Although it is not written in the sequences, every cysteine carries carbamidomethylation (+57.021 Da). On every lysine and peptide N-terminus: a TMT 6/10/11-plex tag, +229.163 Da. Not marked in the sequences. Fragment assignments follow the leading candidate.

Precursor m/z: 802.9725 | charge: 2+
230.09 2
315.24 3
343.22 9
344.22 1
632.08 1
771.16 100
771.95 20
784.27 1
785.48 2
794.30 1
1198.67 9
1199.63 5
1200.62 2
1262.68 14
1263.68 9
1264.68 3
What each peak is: y11 = 1262.68 | b1 = 343.22 | a1 = 315.24 | y11 iso1 = 1263.68
Match: IPTM[Oxidation]VAAFQLIR
Certainty: low
Observed mass: 1603.930 Da

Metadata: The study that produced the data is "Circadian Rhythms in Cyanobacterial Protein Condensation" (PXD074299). The sample was prepared from Synechococcus elongatus PCC 7942 = FACHB-805. Sample details: strain: PCC 7942; time: dusk; extract: soluble supernatant fraction. For digestion, trypsin was used. Mass spectrometer Orbitrap Fusion Lumos, fragmentation CID. MS2 resolution: low (0.5 m/z tolerance).